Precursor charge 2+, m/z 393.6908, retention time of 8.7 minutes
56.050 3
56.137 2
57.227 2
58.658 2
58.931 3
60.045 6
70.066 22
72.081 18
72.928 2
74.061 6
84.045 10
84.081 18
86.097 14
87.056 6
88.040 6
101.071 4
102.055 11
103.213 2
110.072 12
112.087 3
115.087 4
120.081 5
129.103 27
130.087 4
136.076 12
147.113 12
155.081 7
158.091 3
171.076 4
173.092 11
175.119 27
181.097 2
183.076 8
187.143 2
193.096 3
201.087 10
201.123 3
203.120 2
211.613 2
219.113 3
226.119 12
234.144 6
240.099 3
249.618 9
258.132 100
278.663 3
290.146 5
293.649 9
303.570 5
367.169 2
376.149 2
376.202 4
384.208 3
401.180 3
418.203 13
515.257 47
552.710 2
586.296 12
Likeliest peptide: EAAPQDR (99%)
Modifications: none; Precursor mass error: +0.3 ppm; Matched intensity: 60%; Backbone bonds with an ion: 5 of 6; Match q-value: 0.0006; Organism: Bos taurus
Ions assigned: 258.13 y4²⁺ | 515.26 y4 | 175.12 y1 | 70.07 P immonium | 418.20 y3 | 586.30 y5 | 226.12 internal PQ | 102.06 a1 | 173.09 a2 | 201.09 b2 | 84.05 E-H2O immonium | 249.62 y4-NH3²⁺ | 293.65 y5²⁺ | 183.08 b2-H2O | 88.04 D immonium | 290.15 y2 | 101.07 Q immonium | 112.09 R-NH3 immonium | 401.18 y3-NH3 | 158.09 y1-NH3

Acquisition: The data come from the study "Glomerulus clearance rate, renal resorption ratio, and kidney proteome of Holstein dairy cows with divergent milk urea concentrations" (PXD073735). The origin of the sample is Bos taurus. The sample: strain: German Holstein; material: kidney cortex and medulla; medium: total mixed ration, 15% crude protein. Peptides were produced with trypsin as the protease. Tandem mass spectra were obtained on Q Exactive HF.